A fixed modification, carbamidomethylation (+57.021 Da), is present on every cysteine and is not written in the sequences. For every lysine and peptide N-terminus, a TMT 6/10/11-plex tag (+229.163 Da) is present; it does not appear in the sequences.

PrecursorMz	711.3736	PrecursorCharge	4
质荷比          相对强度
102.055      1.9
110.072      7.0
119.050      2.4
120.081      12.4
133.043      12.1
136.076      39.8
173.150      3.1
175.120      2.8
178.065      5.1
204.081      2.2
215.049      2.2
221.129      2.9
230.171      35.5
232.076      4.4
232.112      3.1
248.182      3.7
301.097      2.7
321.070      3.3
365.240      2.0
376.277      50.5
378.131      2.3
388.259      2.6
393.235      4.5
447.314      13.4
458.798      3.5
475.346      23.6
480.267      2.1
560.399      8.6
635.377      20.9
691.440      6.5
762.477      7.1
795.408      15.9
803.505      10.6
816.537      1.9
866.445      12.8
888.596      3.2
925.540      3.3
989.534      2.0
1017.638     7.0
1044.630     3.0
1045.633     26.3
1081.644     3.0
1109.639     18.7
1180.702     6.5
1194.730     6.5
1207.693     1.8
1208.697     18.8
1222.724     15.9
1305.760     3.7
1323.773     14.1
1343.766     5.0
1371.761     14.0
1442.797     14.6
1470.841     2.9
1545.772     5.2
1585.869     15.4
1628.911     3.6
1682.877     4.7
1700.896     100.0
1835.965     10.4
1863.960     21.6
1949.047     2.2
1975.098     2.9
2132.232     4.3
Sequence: YSTNGKITFDDYIACCVK
Reliability: 99%
Modifications: only the fixed ones
Elemental formula: C118[13C]12H203N26[15N]3O37S2
Mass error: +0.1 ppm
Intensity explained: 68%
Bonds covered: 14 of 17
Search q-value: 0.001
Stretches of unproven order: T3-K6
Fragment assignments: 1700.90 = b11, 376.28 = y1, 136.08 = Imm-Y, 230.17 = cleaved tag, 475.35 = y2, 1863.96 = b12, 635.38 = y3, 1109.64 = b6, 795.41 = y4, 1222.72 = b7, 1585.87 = b10, 1323.77 = b8, 866.45 = y5, 120.08 = Imm-F, 133.04 = Imm-C(cam), 1835.97 = a12, 1194.73 = a7, 1682.88 = b11-H2O, 393.24 = b1, 232.08 = AC internal, 1305.76 = b8-H2O, 321.07 = CC internal, 1081.64 = a6, 1470.84 = b9, 378.13 = FDD internal, 204.08 = AC-CO internal, 480.27 = b2, 365.24 = a1

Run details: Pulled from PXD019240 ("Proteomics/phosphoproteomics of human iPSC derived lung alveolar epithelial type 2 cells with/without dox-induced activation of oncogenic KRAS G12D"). The sample is from Homo sapiens. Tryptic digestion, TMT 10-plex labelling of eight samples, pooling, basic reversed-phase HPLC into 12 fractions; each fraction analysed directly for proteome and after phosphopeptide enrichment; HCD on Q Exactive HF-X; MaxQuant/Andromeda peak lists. Recorded for this sample: strain: iPSC line with NKX2-1 GFP and SFTPC tdTomato reporters; material: iPSC-derived alveolar epithelial type 2 cells; genotype: doxycycline-inducible KRAS G12D in AAVS1; extract: whole proteome; tmt mix: doxycycline vs vehicle. Protease used: trypsin. Instrument: Q Exactive HF-X. Fragment m/z values are singly charged equivalents where a charge could be assigned, and as recorded otherwise.